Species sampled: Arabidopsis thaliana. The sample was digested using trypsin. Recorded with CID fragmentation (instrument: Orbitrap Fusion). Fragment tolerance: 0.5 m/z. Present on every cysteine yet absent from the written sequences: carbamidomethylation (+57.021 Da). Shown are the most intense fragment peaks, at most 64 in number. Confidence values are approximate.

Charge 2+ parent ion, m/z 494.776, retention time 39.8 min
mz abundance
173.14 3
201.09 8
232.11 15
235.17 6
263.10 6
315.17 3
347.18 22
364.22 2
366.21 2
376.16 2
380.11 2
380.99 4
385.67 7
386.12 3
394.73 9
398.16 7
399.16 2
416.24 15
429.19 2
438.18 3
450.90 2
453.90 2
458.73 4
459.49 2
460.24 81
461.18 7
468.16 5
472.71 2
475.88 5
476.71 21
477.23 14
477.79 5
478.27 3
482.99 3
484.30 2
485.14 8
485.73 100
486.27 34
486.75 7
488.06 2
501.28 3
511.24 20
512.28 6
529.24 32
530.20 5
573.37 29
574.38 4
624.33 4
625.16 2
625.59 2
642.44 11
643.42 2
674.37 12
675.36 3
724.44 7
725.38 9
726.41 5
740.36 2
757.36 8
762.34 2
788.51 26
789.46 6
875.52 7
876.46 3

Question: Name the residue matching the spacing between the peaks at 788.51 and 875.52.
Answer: Gap: 87.01 | Match: serine (S) | Residue mass: 87.03

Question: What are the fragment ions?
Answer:
y2	232.11
y3	347.18
y4	460.24
y5	573.37
y6	674.37
y7	788.51
y7^2	394.73
y8	875.52
b2	201.09
b3	315.17
b4	416.24
b5	529.24
b6	642.44
b7	757.36
b4-H2O	398.16
b5-H2O	511.24
b6-H2O	624.33
b7-NH3	740.36
a2	173.14
a5	501.28
parent-H2O^2	485.73
y4 iso1	461.18
b5 iso1	530.20
y5 iso1	574.38
b6-H2O iso1	625.16
b6 iso1	643.42
y6 iso1	675.36
y7 iso1	789.46
y8 iso1	876.46

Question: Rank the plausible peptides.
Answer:
#1 LSNTLLDGR [99%]

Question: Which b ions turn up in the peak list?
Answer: b2, b3, b4, b5, b6 and b7.

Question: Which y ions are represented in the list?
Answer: y2, y3, y4, y5, y6, y7 and y8.